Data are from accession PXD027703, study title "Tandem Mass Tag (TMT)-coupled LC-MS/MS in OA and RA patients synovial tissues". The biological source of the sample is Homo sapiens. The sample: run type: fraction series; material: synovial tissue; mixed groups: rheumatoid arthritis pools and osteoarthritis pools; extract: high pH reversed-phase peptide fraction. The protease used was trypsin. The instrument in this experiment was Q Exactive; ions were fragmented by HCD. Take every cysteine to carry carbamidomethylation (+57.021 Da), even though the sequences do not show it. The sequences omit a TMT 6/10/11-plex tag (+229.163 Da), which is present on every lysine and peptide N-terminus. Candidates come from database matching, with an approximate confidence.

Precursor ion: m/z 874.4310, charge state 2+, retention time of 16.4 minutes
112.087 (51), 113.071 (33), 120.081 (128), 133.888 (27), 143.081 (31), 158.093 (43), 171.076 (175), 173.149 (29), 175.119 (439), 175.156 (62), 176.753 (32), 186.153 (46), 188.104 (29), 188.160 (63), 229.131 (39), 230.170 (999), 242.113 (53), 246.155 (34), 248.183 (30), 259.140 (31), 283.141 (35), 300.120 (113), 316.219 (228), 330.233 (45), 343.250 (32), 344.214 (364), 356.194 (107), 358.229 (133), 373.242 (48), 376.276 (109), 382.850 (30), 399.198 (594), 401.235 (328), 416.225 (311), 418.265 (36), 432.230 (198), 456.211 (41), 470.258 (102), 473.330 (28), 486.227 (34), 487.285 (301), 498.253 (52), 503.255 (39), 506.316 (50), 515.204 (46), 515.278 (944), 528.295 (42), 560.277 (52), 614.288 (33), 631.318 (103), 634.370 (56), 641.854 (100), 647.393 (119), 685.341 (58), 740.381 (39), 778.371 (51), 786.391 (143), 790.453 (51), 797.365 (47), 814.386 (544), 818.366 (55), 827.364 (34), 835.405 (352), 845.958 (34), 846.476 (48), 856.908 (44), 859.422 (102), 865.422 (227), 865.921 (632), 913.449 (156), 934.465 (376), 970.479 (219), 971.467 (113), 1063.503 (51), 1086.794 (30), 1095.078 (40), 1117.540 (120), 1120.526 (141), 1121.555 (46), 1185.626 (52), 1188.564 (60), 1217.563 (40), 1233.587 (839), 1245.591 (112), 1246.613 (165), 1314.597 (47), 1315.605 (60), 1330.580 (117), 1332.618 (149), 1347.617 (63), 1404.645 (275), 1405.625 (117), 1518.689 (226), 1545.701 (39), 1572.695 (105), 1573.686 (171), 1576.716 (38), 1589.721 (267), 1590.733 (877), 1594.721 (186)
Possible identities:
1) NGNP[Oxidation]GEVGFAGSP[Oxidation]GAR [0.75]
Observed mass: 1746.847 Da
Fragment annotation: 112.087: immonium R-NH3, 120.081: immonium F, 143.081: internal P[Oxidation]G-CO, 158.093: y1-NH3, 171.076: internal P[Oxidation]G, 175.119: y1, 229.131: y2-NH3, 230.170: intact tag, 242.113: internal P[Oxidation]GA, 246.155: y2, 300.120: internal P[Oxidation]GE, 316.219: a1, 344.214: b1, 373.242: a2, 399.198: y4-NH3, 401.235: b2, 416.225: y4, 486.227: y5-NH3, 487.285: a3, 498.253: b3-NH3, 503.255: y5, 515.278: b3, 560.277: y6, 614.288: y7-NH3, 631.318: y7, 685.341: b5, 778.371: y8, 786.391: a6, 797.365: b6-NH3, 814.386: b6, 818.366: y9-NH3, 835.405: y9, 865.422: parent-H2O 2+, 865.921: parent-NH3 2+, 913.449: b7, 934.465: y10, 970.479: b8, 1063.503: y11, 1117.540: b9, 1120.526: y12, 1188.564: b10, 1233.587: y13, 1245.591: b11, 1315.605: b12-NH3, 1330.580: y14-NH3, 1332.618: b12, 1347.617: y14, 1404.645: y15